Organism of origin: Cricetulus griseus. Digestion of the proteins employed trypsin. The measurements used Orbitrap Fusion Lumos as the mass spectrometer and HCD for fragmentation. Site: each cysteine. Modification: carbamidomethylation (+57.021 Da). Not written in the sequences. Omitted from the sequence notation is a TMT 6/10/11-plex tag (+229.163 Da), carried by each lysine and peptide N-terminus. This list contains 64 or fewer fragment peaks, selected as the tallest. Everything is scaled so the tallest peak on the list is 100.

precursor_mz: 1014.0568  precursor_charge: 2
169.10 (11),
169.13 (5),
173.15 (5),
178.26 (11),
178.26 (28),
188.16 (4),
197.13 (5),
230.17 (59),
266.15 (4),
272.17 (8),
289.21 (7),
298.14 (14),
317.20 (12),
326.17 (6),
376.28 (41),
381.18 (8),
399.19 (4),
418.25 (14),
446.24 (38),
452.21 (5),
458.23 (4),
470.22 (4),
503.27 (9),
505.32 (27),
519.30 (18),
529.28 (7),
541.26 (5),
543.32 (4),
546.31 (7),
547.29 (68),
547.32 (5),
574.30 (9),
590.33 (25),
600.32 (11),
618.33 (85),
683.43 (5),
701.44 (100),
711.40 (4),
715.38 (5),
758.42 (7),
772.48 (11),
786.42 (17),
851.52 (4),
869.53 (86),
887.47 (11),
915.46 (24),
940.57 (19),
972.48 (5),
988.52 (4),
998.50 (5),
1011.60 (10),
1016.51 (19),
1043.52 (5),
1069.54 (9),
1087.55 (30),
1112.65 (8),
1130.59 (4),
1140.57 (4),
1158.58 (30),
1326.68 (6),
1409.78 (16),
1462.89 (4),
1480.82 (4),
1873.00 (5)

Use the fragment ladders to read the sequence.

The 2+ precursor ion, m/z 1014.0568, has neutral mass 2026.099 Da.

The y series is read from the C-terminus and starts from water plus a proton (19.018):
y1 376.28: +357.26 = K(+229.16)
y2 505.32: +129.04 = E
y4 701.44: +196.12 = possibly P + V (order not shown)
y5 772.48: +71.04 = A
y6 869.53: +97.05 = P
y7 940.57: +71.04 = A
y8 1011.60: +71.03 = A
y9 1112.65: +101.05 = T
y ion 1409.78: +297.13 = a stretch that the mass alone does not identify
y ion 1480.82: +71.04 = A
From the final y ion to the full peptide (MH+): 546.29 = possibly M + W, after taking off the terminal +229.16 (order not shown)

The b series is read from the N-terminus and starts from a proton (1.007):
b1 317.20: +316.19 = S with the terminal +229.16
b2 446.24: +129.04 = E
b3 547.29: +101.05 = T
b4 618.33: +71.04 = A
b5 715.38: +97.05 = P
b6 786.42: +71.04 = A
b7 915.46: +129.04 = E
b8 1016.51: +101.05 = T
b9 1087.55: +71.04 = A
b10 1158.58: +71.03 = A
b12 1326.68: +168.10 = possibly A + P (order not shown)

Reading, N- to C-terminus: SETAPAETAAPA[gap 196.12]EK (unresolved stretches are given as masses).

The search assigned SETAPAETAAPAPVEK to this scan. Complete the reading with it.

196.12 = PV (calculated 196.121)
The peptide's calculated mass is 2026.099 Da.

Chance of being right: 99%
Explained peaks: 169.10 -> AP internal, 169.13 -> PV-CO internal, 197.13 -> PV internal, 230.17 -> whole tag, 266.15 -> PAP internal, 289.21 -> a1+, 298.14 -> PAE internal, 317.20 -> b1+, 326.17 -> PVE internal, 376.28 -> y1+, 399.19 -> ETAP internal, 418.25 -> a2+, 446.24 -> b2+, 470.22 -> PAETA internal, 505.32 -> y2+, 519.30 -> a3+, 529.28 -> b3-H2O+, 541.26 -> PAETAA internal, 547.29 -> b3+, 590.33 -> a4+, 600.32 -> b4-H2O+, 618.33 -> b4+, 683.43 -> y4-H2O+, 701.44 -> y4+, 715.38 -> b5+, 758.42 -> a6+, 772.48 -> y5+, 786.42 -> b6+, 851.52 -> y6-H2O+, 869.53 -> y6+, 887.47 -> a7+, 915.46 -> b7+, 940.57 -> y7+, 988.52 -> a8+, 998.50 -> b8-H2O+, 1011.60 -> y8+, 1016.51 -> b8+, 1069.54 -> b9-H2O+, 1087.55 -> b9+, 1112.65 -> y9+, 1130.59 -> a10+, 1140.57 -> b10-H2O+, 1158.58 -> b10+, 1326.68 -> b12+, 1409.78 -> y12+, 1480.82 -> y13+